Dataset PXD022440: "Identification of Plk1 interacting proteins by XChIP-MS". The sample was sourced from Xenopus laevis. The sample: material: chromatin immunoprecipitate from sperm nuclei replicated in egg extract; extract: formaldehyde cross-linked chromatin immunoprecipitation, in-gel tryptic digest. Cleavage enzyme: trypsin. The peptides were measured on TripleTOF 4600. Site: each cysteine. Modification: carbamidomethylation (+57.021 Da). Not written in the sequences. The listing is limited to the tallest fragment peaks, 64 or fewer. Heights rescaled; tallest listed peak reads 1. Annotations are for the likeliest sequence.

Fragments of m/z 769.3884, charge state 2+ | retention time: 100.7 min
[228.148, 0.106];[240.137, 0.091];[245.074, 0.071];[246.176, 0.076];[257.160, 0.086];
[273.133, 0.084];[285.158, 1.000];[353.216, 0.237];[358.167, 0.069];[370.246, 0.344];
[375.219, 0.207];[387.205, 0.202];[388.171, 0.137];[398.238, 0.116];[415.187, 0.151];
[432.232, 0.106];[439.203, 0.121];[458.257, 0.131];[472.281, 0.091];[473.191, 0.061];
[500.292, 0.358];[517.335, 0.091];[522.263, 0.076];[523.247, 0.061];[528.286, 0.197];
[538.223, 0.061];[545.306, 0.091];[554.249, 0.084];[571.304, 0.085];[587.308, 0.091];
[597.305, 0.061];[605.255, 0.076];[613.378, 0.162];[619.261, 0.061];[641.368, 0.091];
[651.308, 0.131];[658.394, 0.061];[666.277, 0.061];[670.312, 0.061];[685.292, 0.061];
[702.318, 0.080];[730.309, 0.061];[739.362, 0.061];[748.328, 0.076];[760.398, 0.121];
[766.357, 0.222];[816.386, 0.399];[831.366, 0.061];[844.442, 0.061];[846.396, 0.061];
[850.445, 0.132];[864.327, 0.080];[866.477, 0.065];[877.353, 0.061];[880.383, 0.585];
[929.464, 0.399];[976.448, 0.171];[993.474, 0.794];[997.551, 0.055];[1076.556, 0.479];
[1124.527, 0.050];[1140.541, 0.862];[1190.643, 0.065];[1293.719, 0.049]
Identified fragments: 246.176 [y2+], 257.160 [a3+], 285.158 [b3+], 370.246 [a4+], 375.219 [y3+], 398.238 [b4+], 522.263 [y4+], 528.286 [b5-NH3+], 545.306 [b5+], 587.308 [y5-CH4SO+], 641.368 [b6-NH3+], 651.308 [y5+], 658.394 [b6+], 748.328 [y6-H2O+], 880.383 [y7+], 929.464 [y8-CH4SO+], 976.448 [y8-NH3+], 993.474 [y8+], 1140.541 [y9+]
Peptide candidates:
#1 LGNLFLNDEM[Oxidation]EVK, 99%
Monoisotopic mass: 1536.7494 Da
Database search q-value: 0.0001
Neutral mass: 1536.762 Da
Order taken from the database: L1-N3, N7-D8, V12-K13